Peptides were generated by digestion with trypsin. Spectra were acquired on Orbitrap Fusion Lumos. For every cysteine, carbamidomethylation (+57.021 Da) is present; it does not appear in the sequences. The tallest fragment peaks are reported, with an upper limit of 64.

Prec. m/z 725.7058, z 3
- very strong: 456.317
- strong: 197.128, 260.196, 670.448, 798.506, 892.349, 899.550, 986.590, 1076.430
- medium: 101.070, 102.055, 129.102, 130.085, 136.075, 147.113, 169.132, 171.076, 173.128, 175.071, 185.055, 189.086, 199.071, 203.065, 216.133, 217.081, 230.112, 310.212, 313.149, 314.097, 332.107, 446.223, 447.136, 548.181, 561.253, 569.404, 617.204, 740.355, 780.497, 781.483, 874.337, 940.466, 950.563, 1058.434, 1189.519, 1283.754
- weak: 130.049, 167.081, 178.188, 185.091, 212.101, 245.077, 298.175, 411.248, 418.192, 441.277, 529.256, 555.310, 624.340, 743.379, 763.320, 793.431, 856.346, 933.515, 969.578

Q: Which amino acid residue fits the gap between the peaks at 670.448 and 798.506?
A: The gap is 128.058, which matches glutamine (Q), residue mass 128.059.

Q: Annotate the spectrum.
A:
101.070: Q immonium
102.055: E immonium
129.102: y1-H2O+
130.085: y1-NH3+
147.113: y1+
167.081: int(PS-H2O)
169.132: int(PV-CO)
171.076: int(TS-H2O)
175.071: a2+
185.055: b2-H2O+
185.091: int(PS)
189.086: int(TS)
197.128: int(PV)
199.071: int(SE-H2O)
203.065: b2+
212.101: int(TQ-H2O)
216.133: int(SK)
217.081: int(SE)
230.112: int(TQ)
245.077: int(ED)
260.196: y2+
298.175: int(PSL)
310.212: int(LPV)
314.097: b3-H2O+
332.107: b3+
418.192: int(STQT)
441.277: y8-H2O++
446.223: int(TSKE)
447.136: b4+
456.317: y4+
548.181: b5+
569.404: y5+
617.204: b6-H2O+
670.448: y6+
780.497: y7-H2O+
781.483: y7-NH3+
798.506: y7+
874.337: b8-H2O+
892.349: b8+
899.550: y8+
986.590: y9+
1058.434: b10-H2O+
1076.430: b10+
1189.519: b11+
1283.754: y12+

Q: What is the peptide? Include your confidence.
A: DSEDTSKEPSLSTQTLPVIK (prob. 99%)

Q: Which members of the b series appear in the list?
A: b2, b3, b4, b5, b8, b10 and b11.

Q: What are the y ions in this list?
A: y1, y2, y4, y5, y6, y7, y8, y9 and y12.

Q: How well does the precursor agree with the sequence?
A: m/z (calc) = 725.7058; error = +0.1 ppm.

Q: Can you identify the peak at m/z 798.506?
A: m/z 798.506 is due to y7+, that is, the last 7 residues (QTLPVIK), charge 1+.